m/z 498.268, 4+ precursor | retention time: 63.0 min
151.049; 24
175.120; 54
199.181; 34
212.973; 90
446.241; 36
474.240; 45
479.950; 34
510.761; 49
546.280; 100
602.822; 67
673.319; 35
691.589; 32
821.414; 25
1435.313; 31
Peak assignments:
m/z 821.414: y6
m/z 510.761: y8++
m/z 546.280: y9++
m/z 602.822: y10++
m/z 474.240: b5
m/z 446.241: a5
Match: M[Oxidation]VGGIAQIIAAQEEM[Oxidation]LRK, probability 0.90
Modified residues: oxidation on M1 and oxidation on M15 | Elemental formula: C84H148N24O27S2 | Explained intensity: 49% | Bonds covered: 5 of 17 | Protein: Talin 1 (TLN1, A0AAA9RW41) | Position in protein: 2511-2528 | Taxon: Bos taurus | Neutral mass: 1989.043 Da | Order not fixed by the main ion series: M1-I5, A6-I8, A11-Q12, E13-K18

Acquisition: Sample: Bos taurus. Experimental condition: strain: German Holstein; material: kidney cortex and medulla; medium: total mixed ration, 15% crude protein. The sample was digested using trypsin. Mass spectrometer used: Q Exactive HF.